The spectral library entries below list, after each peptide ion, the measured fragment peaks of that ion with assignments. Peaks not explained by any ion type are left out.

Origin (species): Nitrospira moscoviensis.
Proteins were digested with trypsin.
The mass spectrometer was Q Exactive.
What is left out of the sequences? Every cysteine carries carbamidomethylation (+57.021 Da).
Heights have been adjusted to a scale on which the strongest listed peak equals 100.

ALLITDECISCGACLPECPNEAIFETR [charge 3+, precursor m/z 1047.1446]
227.101	23	internal-PE
227.174	3	internal-LL
246.126	6	internal-CI-CO
274.120	3	internal-CI
276.165	25	y2
289.095	9	internal-CGA
290.079	2	internal-EC
298.211	36	b3
341.144	4	internal-PNE
376.127	2	internal-SCGA
383.300	5	a4
387.131	26	internal-PEC
405.207	7	y3
411.294	8	b4
412.180	6	internal-PNEA
449.126	3	internal-CGAC
512.343	5	b5
538.767	5	y9 2+
552.275	25	y4
598.228	2	internal-PECPN
610.277	3	y10-NH3 2+
618.784	11	y10 2+
665.359	10	y5
722.827	2	y12-H2O 2+
727.264	5	internal-PECPNE
731.832	17	y12 2+
736.394	16	y6
788.372	3	y13 2+
865.439	7	y7
916.439	7	b8
979.484	6	y8
1029.525	4	b9
1059.498	3	y9-NH3
1076.530	65	y9
1219.539	3	y10-NH3
1236.560	25	y10
1347.595	3	y11-H2O
1365.604	8	y11
1444.642	3	y12-H2O
1445.635	5	y12-NH3
1462.655	100	y12
1735.756	3	y14
ID confidence: 0.99

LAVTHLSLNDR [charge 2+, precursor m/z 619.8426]
86.097	100	imm L/I
110.071	65	imm H
157.133	23	a2
175.118	63	y1
185.128	62	b2
223.154	19	internal-HL-CO
239.113	37	internal-TH
251.148	26	internal-HL
427.724	42	y7 2+
604.301	81	y5
717.381	72	y6
854.435	31	y7
955.487	36	y8
ID confidence: 0.99

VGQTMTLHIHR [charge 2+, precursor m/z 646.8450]
101.071	60	imm Q
110.071	24	imm H
175.118	65	y1
285.155	33	b3
312.176	60	y2
425.259	37	y3
562.318	59	y4
675.398	32	y5
776.439	100	y6
1008.524	68	y8
ID confidence: 0.99

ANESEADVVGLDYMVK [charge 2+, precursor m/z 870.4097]
129.101	26	y1-H2O
147.112	35	y1
169.060	29	b2-NH3
186.086	100	b2
246.180	38	y2
298.101	31	b3-NH3
377.220	33	y3
403.141	28	internal-SEAD
540.286	52	y4
825.410	67	y7
924.481	61	y8
1209.608	52	y11
ID confidence: 0.99

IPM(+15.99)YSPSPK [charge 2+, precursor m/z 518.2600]
84.081	19	imm K-NH3
86.097	66	imm L/I
129.102	25	y1-H2O
130.086	12	y1-NH3
136.075	12	imm Y
147.112	14	y1
183.148	8	a2
211.143	4	b2
226.154	11	y2-H2O
244.164	40	y2
410.241	4	y4-H2O
428.247	10	y4
429.719	35	y8-CH4SO 2+
452.712	15	y8-H2O 2+
461.718	100	y8 2+
495.188	8	internal-PM(+15.99)YS
515.280	8	y5
678.341	29	y6
761.376	22	y7-CH4SO
825.367	16	y7
858.427	9	y8-CH4SO
922.421	7	y8
ID confidence: 0.99

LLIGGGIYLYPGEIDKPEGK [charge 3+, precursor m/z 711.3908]
147.112	5	y1
155.081	6	internal-PG
171.112	7	internal-IG
186.123	4	y2-H2O
199.180	100	a2
204.134	16	y2
227.102	6	internal-PE
227.174	58	b2
228.133	14	internal-IGG
249.159	13	internal-IY-CO
277.153	19	internal-IY
284.122	20	internal-PGE
284.195	5	internal-LIG
285.154	24	internal-IGGG
334.175	8	internal-GIY
397.209	12	internal-PGEI
430.229	31	y4
511.322	5	b6
512.232	21	internal-PGEID
535.277	24	y10 2+
558.323	23	y5
616.808	7	y11 2+
640.328	29	internal-PGEIDK
673.351	14	y6
786.433	7	y7
972.496	13	y9
1069.546	79	y10
1232.605	22	y11
1345.690	7	y12
1508.756	4	y13
1509.755	6	y13 13C
ID confidence: 0.99